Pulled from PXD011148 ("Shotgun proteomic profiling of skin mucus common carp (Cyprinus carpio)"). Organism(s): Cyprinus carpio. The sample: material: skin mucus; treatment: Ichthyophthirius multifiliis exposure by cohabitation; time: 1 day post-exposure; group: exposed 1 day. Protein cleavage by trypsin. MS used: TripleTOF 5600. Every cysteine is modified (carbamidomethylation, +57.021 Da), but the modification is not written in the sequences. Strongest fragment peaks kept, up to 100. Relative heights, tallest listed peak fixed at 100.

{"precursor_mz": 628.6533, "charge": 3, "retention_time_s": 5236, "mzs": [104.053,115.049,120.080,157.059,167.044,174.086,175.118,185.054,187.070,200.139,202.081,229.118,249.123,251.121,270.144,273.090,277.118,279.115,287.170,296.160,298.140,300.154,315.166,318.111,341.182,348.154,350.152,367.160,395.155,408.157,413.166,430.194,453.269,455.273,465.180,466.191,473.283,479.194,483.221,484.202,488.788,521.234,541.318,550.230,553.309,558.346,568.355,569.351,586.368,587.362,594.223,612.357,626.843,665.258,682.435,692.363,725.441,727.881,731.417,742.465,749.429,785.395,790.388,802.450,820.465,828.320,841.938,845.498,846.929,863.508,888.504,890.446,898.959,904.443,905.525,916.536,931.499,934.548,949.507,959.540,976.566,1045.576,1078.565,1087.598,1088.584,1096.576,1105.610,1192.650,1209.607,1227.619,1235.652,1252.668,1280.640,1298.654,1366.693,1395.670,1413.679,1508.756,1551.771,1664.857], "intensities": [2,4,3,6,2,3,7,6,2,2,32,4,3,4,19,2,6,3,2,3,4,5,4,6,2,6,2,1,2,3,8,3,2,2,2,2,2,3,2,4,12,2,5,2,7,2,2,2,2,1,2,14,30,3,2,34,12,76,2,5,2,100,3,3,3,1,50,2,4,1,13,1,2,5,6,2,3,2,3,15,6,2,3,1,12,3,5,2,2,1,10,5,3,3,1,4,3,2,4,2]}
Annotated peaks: 175.118 y1 +R | 558.346 y4 +NLR | 742.465 y6 +IA | 905.525 y7 +Y | 453.269 y7++ | 976.566 y8 +A | 488.788 y8++ | 1105.610 y9 +E | 553.309 y9++ | 1252.668 y10 +F | 626.843 y10++ | 692.363 y11++ +M | 727.881 y12++ +A | 785.395 y13++ +D | 841.938 y14++ +I | 898.959 y15++ +N | 202.081 b2 +SN | 315.166 b3 +I | 430.194 b4 +D | 541.318 y4-NH3 | 612.357 y5-NH3 | 725.441 y6-NH3 | 888.504 y7-NH3 | 959.540 y8-NH3 | 1087.598 y9-H2O | 1088.584 y9-NH3 | 1235.652 y10-NH3 | 1366.693 y11-NH3 | 1551.771 y13-H2O | 1664.857 y14-H2O | 890.446 y15-NH3++ | 185.054 b2-NH3 | 298.140 b3-NH3 | 413.166 b4-NH3 | 483.221 b5-H2O | 484.202 b5-NH3 | 174.086 a2 | 287.170 a3 | 187.070 int DA | 229.118 int ID | 249.123 int FE-CO | 251.121 int MF-CO | 277.118 int FE | 279.115 int MF | 300.154 int IDA | 318.111 int DAM | 348.154 int FEA | 350.152 int AMF | 408.157 int MFE | 455.273 int ANLR | 465.180 int DAMF | 479.194 int AMFE | 104.053 imm. M | 120.080 imm. F
Matches:
1. SNIDAMFEAYIANLRR - very strong
Calculated monoisotopic mass: 1882.9360 Da; Precursor error: +1.1 ppm; Explained intensity: 82%; Bond coverage: 12 of 15; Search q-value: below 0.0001; Precursor neutral mass: 1882.938 Da